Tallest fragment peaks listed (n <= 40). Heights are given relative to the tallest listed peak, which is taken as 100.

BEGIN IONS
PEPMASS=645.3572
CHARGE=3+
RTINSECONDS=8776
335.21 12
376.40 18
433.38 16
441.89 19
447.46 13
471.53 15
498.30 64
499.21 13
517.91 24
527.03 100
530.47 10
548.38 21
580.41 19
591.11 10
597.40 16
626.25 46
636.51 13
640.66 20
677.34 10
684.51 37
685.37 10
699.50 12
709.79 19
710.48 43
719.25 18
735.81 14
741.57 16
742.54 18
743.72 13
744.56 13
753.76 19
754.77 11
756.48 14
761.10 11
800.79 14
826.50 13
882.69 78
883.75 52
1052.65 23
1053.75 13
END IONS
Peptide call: [+229.1629]-LLIALEPEAASVYC[+57.0215]R
Certainty: 0.99
Mods: a TMT 6/10/11-plex tag on the N-terminus and carbamidomethylation on C14
Elemental formula: C84[13C]4H145N20[15N]O25S
Theoretical neutral mass: 1933.0546 Da
Precursor error: -2.5 ppm
Explained intensity: 63%
Cleavages seen: 8 of 14
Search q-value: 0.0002
Protein match: Heat shock 70 kDa protein 12B (Hspa12b, Q9CZJ2)
Organism: Mus musculus
Residues whose order the peaks leave open: L1-A4, P7-E8, C14-R15
Explained peaks:
  335.21 y2
  498.30 y3
  597.40 y4
  684.51 y5
  826.50 y7
  1052.65 y9
  527.03 y9²⁺
  640.66 b4
  753.76 b5
  882.69 b6
  626.25 b10²⁺
  719.25 b12²⁺
  800.79 b13²⁺
  580.41 y4-NH3
  499.21 y3 iso1
  685.37 y5 iso1
  754.77 b5 iso1
  883.75 b6 iso1
  1053.75 y9 iso1

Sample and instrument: Material from Mus musculus was analysed. Cross-sectional aging study of hearts from genetically diverse Diversity Outbred mice at 6, 12 and 18 months of age, combining transcriptome and TMT proteome data to find age-related changes and genetic loci modulating them. Ten mice of mixed age and sex were labelled per TMT 10-plex batch, and each batch was fractionated. Sample conditions: strain: Diversity Outbred; material: heart; mixed in run: 10 mice of ages 6, 12 and 18 months, both sexes. Protein cleavage by trypsin. MS2 spectra: CID, acquired on Orbitrap Fusion. Fragment m/z values are accurate only to about 0.5.